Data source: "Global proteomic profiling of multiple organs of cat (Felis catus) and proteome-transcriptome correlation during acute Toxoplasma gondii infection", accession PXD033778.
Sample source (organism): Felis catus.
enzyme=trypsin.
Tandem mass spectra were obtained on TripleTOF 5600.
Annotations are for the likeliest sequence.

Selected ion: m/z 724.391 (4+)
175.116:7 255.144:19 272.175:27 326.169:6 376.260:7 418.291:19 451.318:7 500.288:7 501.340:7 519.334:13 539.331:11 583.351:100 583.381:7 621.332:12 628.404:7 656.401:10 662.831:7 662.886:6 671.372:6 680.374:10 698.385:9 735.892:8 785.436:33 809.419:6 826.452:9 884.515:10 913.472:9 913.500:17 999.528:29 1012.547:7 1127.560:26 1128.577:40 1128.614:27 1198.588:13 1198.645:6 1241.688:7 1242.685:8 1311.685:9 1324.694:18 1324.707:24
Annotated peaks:
y(1)	175.12
y(2)-NH3	255.14
y(2)	272.18
b(1)	418.29
b(2)-H2O	501.34
b(2)	519.33
y(5)	583.35
b(8)++	621.33
a(3)	628.40
b(3)	656.40
y(6)-H2O	680.37
y(6)	698.39
b(10)++	735.89
b(4)	785.44
y(7)-NH3	809.42
y(7)	826.45
b(5)	884.52
y(8)	913.47
b(6)	999.53
y(9)	1012.55
y(10)	1127.56
b(7)	1128.58
y(11)	1198.59
b(8)	1241.69
b(8) 13C	1242.69
y(12)	1311.69
b(9)-H2O	1324.71
Potential peptides:
* (itraq8)-ITHEVDELTQIIADVSQDPTLPR: high, 99%
Modifications: an iTRAQ 8-plex tag on the N-terminus
Theoretical neutral mass: 2893.5340 Da
Intensity explained: 78%
Neutral mass: 2893.535 Da
Residues the ladder does not order: T9-Q10, P19-L21